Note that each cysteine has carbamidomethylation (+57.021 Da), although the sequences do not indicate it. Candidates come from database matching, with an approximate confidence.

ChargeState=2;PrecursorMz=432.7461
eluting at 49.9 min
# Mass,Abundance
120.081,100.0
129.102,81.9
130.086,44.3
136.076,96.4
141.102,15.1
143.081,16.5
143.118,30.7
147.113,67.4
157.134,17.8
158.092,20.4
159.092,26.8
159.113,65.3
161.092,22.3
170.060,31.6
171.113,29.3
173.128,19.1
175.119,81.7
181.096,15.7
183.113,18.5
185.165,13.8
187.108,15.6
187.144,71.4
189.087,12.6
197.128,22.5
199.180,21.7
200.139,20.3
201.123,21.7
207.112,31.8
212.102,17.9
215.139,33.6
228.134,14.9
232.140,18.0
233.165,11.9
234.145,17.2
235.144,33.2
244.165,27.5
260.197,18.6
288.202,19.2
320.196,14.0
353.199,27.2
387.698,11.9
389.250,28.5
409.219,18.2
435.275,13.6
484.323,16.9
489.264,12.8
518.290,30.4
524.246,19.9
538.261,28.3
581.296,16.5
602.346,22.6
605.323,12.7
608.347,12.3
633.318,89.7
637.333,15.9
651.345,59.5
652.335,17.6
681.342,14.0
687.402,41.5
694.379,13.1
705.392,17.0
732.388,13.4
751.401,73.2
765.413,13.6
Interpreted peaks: 147.113 (y1 +K), 234.145 (y2 +S), 581.296 (y5 +M[Oxidation]SL), 694.379 (y6 +L), 751.401 (y7 +G), 171.113 (b2 +IG), 129.102 (y1-H2O), 130.086 (y1-NH3), 687.402 (y7-CH4SO), 143.118 (a2)
Potential peptides: {"IGLM[Oxidation]SLSK": "99%"}
Modified residues: oxidation on M4
Molecular formula: C37H69N9O12S
Calculated monoisotopic mass: 863.4786 Da
Precursor error: -1.1 ppm
Explained intensity: 22%
Bond coverage: 5 of 7
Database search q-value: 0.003
Protein match: Utrophin (UTRN, P46939)
Residues: 2958-2965
Organism: Homo sapiens
Precursor neutral mass: 863.478 Da

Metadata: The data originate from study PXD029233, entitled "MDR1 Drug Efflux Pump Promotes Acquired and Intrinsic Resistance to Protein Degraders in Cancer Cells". The biological source of the sample is Homo sapiens. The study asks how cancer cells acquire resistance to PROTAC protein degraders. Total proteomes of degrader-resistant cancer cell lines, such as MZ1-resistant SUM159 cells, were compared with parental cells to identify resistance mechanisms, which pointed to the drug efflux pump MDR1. Cells lysed in HEPES/4% SDS; LysC and trypsin digestion; C18 and PGC cleanup; label-free nanoLC on a 50 cm C18 column with a 305 min gradient; Q Exactive or Q Exactive Plus, top-15 data-dependent acquisition. Conditions of this sample: strain: SUM159; material: cancer cells; resistance: MZ1-resistant; extract: total proteome. The peptides result from digestion with trypsin. Fragmentation method: HCD.